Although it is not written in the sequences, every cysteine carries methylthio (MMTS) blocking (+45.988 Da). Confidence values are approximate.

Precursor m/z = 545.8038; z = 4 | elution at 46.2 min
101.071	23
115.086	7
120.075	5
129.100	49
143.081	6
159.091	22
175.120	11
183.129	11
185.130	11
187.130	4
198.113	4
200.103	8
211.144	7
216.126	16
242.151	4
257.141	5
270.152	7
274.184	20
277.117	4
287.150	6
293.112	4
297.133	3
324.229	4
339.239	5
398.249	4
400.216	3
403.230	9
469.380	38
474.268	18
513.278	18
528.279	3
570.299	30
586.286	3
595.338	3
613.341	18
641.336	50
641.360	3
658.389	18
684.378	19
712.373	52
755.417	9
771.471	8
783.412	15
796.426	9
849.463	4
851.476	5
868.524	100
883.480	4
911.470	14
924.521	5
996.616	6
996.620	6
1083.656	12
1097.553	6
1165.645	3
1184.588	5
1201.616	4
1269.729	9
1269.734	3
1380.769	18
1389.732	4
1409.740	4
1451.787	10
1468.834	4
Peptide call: RLQDGAAAQWSKPLLAAEVR
Match confidence: 0.99
Also possible: none in contention
Mods: none | Chemical formula: C96H158N30O28 | Calculated mass: 2179.1862 Da | Precursor mass error: -0.0 ppm | Explained intensity: 75% | Bond coverage: 16 of 19 | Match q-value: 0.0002
Interpreted peaks: 868.524 [y8]; 712.373 [b7]; 641.336 [b6]; 570.299 [b5]; 101.071 [Q immonium]; 159.091 [W immonium]; 274.184 [y2]; 684.378 [a7]; 474.268 [y4]; 658.389 [y6]; 613.341 [a6]; 513.278 [b4]; 1380.769 [y12-NH3]; 783.412 [b8]; 911.470 [b9]; 1083.656 [y10]; 185.130 [int. LA]; 175.120 [y1]; 1451.787 [y13-NH3]; 755.417 [a8]; 1269.729 [y11]; 403.230 [y3]; 200.103 [int. AQ]; 771.471 [y7]; 211.144 [int. PL]; 115.086 [int. AA-CO]; 996.620 [y9]; 143.081 [int. AA]; 1097.553 [b10]; 257.141 [b4++]; 1184.588 [b11]; 339.239 [int. KPL]; 1409.740 [b13]; 883.480 [a9]; 398.249 [b3]; 1468.834 [y13]; 242.151 [int. LQ]; 324.229 [int. PLL]; 641.360 [y6-NH3]; 528.279 [y5-NH3]

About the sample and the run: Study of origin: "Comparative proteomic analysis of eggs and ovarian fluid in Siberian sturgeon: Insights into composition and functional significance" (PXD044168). In terms of species, the sample is from Acipenser baerii. Digested with trypsin. Spectrometer: Orbitrap Exploris 480.